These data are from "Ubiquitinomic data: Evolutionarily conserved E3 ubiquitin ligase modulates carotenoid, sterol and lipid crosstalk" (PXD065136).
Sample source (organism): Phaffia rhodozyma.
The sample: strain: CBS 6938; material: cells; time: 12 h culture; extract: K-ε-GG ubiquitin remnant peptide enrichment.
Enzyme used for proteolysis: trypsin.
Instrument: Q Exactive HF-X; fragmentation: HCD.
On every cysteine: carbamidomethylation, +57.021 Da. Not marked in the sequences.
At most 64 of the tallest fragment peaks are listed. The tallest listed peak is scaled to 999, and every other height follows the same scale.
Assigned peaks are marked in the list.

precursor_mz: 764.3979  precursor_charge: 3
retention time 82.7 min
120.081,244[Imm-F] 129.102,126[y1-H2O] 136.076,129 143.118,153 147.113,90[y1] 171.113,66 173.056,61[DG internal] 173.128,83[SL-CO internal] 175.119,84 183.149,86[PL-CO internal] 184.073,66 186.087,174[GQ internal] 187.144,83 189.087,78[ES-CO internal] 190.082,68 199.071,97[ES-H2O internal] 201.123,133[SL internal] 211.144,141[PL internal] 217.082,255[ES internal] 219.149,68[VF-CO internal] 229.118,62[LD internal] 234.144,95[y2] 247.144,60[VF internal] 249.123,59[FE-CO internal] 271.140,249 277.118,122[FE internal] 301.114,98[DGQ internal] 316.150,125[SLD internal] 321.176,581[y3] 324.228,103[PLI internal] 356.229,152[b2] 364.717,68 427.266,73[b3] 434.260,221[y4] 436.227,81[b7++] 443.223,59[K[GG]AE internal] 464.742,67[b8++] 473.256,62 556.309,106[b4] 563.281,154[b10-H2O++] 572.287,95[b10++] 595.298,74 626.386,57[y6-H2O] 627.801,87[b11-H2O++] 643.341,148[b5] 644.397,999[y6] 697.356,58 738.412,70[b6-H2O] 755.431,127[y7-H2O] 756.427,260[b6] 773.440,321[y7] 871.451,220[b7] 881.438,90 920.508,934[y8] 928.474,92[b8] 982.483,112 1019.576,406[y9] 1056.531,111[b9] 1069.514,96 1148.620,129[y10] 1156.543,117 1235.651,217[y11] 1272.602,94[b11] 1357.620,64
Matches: {"LK[GG]AESLDGQSEVFEPLISSK": "99%"}
Mods: a diglycine remnant of ubiquitin on K2
Chemical formula: C100H163N25O36
Theoretical neutral mass: 2290.1693 Da
Precursor error: +1.1 ppm
Explained intensity: 83%
Bonds covered: 17 of 19
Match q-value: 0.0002
From protein: Sulfate/bicarbonate/oxalate exchanger SAT-1 and related transporters (SLC26 family) (A0A0F7SIX1)
Protein's organism: Phaffia rhodozyma
Residues whose order the peaks leave open: L1-K2, P15-L16